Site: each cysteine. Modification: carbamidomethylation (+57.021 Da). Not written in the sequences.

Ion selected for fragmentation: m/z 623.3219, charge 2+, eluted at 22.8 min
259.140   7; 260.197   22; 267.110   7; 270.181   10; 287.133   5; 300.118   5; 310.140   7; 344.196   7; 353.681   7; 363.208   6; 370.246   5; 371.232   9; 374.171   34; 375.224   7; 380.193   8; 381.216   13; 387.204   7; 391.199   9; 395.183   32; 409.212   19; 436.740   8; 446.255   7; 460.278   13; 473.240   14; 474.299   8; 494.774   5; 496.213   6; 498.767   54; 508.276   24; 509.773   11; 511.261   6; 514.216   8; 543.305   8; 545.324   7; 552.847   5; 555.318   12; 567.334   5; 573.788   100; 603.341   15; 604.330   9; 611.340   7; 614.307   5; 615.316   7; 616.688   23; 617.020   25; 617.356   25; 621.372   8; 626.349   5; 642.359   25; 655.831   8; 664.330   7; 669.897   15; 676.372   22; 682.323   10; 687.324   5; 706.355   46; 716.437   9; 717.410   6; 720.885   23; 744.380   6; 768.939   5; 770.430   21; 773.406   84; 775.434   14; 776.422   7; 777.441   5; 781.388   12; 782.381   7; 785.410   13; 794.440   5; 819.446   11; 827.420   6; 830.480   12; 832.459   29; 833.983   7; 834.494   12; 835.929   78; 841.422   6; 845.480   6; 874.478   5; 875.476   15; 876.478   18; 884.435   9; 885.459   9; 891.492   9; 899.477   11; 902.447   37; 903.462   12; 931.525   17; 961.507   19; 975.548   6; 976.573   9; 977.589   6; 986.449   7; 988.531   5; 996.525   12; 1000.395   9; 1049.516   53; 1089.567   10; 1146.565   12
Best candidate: VPFEPTDAELK 0.99
Modifications: none; Molecular formula: C57H88N12O19; Calculated mass: 1244.6289 Da; Error: +0.3 ppm; Matched intensity: 28%; Cleavages seen: 6 of 10; Source protein: protein-secreting ATPase (gspE, Q1D9E1); Taxon: Myxococcus xanthus; Precursor neutral mass: 1244.629 Da; Residues the ladder does not order: P5-D7, A8-E9, L10-K11
Explained peaks: y2 260.197, b3 344.196, y3-18 371.232, PFE internal 374.171, y7(2+) 387.204, y4 460.278, b4 473.240, PTDAE internal 514.216, y10(2+) 573.788, y7 773.406, y8-18 884.435, y8 902.447, b9 986.449, y9 1049.516, y10 1146.565

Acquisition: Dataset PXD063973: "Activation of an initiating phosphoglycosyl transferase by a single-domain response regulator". Taxonomy: Myxococcus xanthus DK 1622. Digested with trypsin. The instrument in this experiment was Orbitrap Exploris 480; ions were fragmented by HCD.